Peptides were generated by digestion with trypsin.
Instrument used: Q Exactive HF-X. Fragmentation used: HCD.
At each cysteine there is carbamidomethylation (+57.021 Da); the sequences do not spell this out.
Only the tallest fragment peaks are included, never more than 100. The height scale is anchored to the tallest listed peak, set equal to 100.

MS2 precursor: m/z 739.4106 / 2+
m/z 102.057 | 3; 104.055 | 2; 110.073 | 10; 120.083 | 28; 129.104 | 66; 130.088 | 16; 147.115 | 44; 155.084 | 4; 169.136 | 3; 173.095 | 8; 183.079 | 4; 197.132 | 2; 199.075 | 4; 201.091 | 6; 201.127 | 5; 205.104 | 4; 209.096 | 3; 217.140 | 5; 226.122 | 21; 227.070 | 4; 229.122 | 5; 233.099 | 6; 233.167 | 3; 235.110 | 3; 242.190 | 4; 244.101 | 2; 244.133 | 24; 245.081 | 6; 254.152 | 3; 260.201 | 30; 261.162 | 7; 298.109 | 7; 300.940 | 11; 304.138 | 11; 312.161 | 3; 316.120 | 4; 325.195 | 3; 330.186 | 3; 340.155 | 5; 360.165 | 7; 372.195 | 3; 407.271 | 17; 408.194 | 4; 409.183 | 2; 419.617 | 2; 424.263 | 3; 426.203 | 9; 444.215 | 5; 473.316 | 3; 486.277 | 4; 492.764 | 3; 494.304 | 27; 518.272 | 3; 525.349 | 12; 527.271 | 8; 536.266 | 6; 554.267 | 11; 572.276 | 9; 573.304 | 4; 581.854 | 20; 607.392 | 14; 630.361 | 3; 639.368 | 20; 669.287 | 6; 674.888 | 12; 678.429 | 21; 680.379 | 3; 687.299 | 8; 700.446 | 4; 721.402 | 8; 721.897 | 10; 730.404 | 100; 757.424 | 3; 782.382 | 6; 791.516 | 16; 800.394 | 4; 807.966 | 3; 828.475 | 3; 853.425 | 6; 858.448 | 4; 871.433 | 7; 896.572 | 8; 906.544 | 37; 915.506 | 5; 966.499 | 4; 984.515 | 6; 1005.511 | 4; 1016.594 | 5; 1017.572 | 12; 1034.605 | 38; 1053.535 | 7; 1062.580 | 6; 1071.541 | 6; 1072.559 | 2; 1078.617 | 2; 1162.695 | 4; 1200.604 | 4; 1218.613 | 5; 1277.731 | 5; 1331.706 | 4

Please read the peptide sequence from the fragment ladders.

Neutral precursor mass: 1476.807 Da, from m/z 739.4106 at charge 2+.

The y ions, taken from the C-terminus, build up from water plus a proton (19.018):
y1 147.115: +128.097 = K
y2 260.201: +113.086 = L/I
y3 407.271: +147.070 = F
y4 494.304: +87.033 = S
y5 607.392: +113.088 = L/I
y6 678.429: +71.037 = A
y7 791.516: +113.087 = L/I
y8 906.544: +115.028 = D
y9 1034.605: +128.061 = Q
y10 1162.695: +128.090 = K
y11 1277.731: +115.036 = D
MH+ exceeds the last y ion by 200.08, corresponding to a gap that may be A + E (this step gives no order)

b ions in order from the N-terminus, measured from a proton (1.007):
b2 201.091: +200.084 = a gap that may be A + E (this step gives no order)
b3 316.120: +115.029 = D
b4 444.215: +128.095 = K
b5 572.276: +128.061 = Q
b6 687.299: +115.023 = D
b7 800.394: +113.095 = L/I
b8 871.433: +71.039 = A
b9 984.515: +113.082 = L/I
b10 1071.541: +87.026 = S
b11 1218.613: +147.072 = F
b12 1331.706: +113.093 = L/I
Gap from the last b ion to MH+ - H2O: 128.10 = K

Result: [200.084]DKQDLALSFLK, incomplete where a mass is shown. L is written for L/I.

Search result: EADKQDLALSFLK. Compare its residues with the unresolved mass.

- EA: calculated 200.080, observed 200.084
Whole peptide: calculated 1476.782 Da, measured 1476.807.

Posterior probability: 99%
Peak identities: a1 at 102.057, Imm-F at 120.083, y1-H2O at 129.104, y1-NH3 at 130.088, y1 at 147.115, a2 at 173.095, b2-H2O at 183.079, b2 at 201.091, internal LS at 201.127, internal DL at 229.122, internal FL-CO at 233.167, internal SF at 235.110, y2-H2O at 242.190, internal DK at 244.133, y2 at 260.201, internal FL at 261.162, b3-H2O at 298.109, b3 at 316.120, internal DKQ at 372.195, y3 at 407.271, b4-H2O at 426.203, b4 at 444.215, b9 2+ at 492.764, y4 at 494.304, b10-H2O 2+ at 527.271, b5-H2O at 554.267, b5 at 572.276, y10 2+ at 581.854, y5 at 607.392, y11-H2O 2+ at 630.361, y11 2+ at 639.368, b6-H2O at 669.287, y12 2+ at 674.888, y6 at 678.429, b6 at 687.299, prec-H2O 2+ at 730.404, b7-H2O at 782.382, y7 at 791.516, b7 at 800.394, b8-H2O at 853.425, b8 at 871.433, y8 at 906.544, b9-H2O at 966.499, b9 at 984.515, y9-H2O at 1016.594, y9-NH3 at 1017.572, y9 at 1034.605, b10-H2O at 1053.535, b10 at 1071.541, y10 at 1162.695, b11-H2O at 1200.604, b11 at 1218.613, y11 at 1277.731, b12 at 1331.706